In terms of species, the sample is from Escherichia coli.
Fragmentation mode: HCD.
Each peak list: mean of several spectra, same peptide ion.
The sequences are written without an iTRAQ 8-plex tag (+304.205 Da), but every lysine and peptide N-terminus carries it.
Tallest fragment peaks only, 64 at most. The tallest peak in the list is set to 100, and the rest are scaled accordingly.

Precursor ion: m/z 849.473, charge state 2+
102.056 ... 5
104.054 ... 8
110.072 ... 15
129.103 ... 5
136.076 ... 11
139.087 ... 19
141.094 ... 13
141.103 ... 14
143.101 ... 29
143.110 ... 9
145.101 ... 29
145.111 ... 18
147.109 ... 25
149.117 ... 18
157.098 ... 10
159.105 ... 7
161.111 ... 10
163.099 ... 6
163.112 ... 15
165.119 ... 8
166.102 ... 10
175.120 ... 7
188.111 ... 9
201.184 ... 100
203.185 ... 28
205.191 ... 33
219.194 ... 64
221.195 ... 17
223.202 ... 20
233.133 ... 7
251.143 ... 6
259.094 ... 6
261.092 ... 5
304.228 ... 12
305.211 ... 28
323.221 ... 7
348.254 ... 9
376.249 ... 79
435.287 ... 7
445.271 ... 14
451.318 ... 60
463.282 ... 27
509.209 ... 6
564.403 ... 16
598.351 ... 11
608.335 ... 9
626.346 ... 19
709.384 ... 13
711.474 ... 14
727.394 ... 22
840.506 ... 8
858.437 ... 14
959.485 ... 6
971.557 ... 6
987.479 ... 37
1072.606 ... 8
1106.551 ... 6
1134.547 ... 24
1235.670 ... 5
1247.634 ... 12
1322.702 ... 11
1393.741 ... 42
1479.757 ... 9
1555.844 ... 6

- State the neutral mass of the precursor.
  Using (m/z − 1.00728) × 2, the mass is 1696.931 Da.

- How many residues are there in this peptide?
  Its length is 9 residues.

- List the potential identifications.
  ASYTMEFLK
ID confidence: almost certain, 99%

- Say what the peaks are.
  imm(E) 102.056
imm(M) 104.054
imm(Y) 136.076
cleaved tag 305.211
a1 348.254
b1 376.249
a2 435.287
b2-18 445.271
y1 451.318
b2 463.282
TMEF internal 509.209
y2 564.403
a3 598.351
b3-18 608.335
b3 626.346
b4-18 709.384
y3 711.474
b4 727.394
b5 858.437
a6 959.485
y5 971.557
b6 987.479
y6 1072.606
a7 1106.551
b7 1134.547
y7 1235.670
b8 1247.634
y8 1322.702

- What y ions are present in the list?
  y1, y2, y3, y5, y6, y7 and y8.

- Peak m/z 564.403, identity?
  That peak, m/z 564.403, is y2: the last 2 residues (LK), charge 1+.

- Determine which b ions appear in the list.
  b1, b2, b3, b4, b5, b6, b7 and b8.

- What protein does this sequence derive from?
  Elongation factor G (fusA, P0A6M8), residues 678 to 686.